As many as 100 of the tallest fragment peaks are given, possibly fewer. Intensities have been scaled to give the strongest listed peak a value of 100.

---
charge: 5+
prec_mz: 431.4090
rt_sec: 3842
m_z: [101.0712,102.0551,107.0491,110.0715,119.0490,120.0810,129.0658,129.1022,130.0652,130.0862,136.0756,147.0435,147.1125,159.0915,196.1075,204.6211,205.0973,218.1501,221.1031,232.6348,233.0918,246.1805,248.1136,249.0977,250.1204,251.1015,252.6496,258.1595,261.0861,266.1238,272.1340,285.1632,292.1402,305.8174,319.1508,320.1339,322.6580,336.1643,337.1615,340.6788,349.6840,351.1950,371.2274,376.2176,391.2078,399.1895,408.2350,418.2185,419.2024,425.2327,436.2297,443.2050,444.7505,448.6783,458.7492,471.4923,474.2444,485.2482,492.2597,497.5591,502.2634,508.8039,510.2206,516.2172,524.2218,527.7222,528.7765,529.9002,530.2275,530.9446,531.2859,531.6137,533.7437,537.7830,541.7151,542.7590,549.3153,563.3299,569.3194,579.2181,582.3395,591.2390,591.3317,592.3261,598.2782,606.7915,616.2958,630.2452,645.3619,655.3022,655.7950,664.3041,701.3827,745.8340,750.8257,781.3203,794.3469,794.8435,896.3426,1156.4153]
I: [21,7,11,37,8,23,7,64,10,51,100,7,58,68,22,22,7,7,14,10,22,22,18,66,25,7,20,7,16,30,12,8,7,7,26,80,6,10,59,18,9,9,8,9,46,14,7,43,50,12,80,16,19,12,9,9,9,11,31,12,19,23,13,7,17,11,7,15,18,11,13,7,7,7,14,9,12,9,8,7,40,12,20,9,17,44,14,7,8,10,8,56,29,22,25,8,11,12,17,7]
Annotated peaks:
- a1, 101.0712
- imm E, 102.0551
- imm H, 110.0715
- y1-H2O, 129.1022
- y1-NH3, 130.0862
- imm Y, 136.0756
- y1, 147.1125
- imm W, 159.0915
- y2, 246.1805
- b2-H2O, 248.1136
- b2-NH3, 249.0977
- b2, 266.1238
- internal-DR, 272.1340
- y4^2, 285.1632
- b3-H2O, 319.1508
- b3-NH3, 320.1339
- b3, 337.1615
- y5-H2O^2, 340.6788
- y5^2, 349.6840
- a4, 408.2350
- b4-H2O, 418.2185
- b4-NH3, 419.2024
- b4, 436.2297
- y10^3, 443.2050
- y7^2, 485.2482
- y11^3, 497.5591
- y8^2, 542.7590
- b5, 549.3153
- y4, 569.3194
- y9-NH3^2, 598.2782
- y9^2, 606.7915
- y10-H2O^2, 655.3022
- y10-NH3^2, 655.7950
- y10^2, 664.3041
- y11^2, 745.8340
- y12-NH3^2, 794.3469
- y12-NH3^2 M+1, 794.8435
Match: QHAVINYDQDRDEHWVK [very high, 99%]
Chemical formula: C94H137N29O30
Precursor error: +0.0 ppm
Bonds covered: 13 of 16
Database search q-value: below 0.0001
Neutral mass: 2152.009 Da
Order taken from the database: Q1-H2, R11-D12, H14-W15

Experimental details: Species of origin: Homo sapiens. The sample: material: brain; extract: sarkosyl-insoluble fraction; clinical group: Parkinson's disease; method: label-free LC-MS/MS, Q Exactive Plus. The proteins had been digested by trypsin. Which fragmentation method? HCD.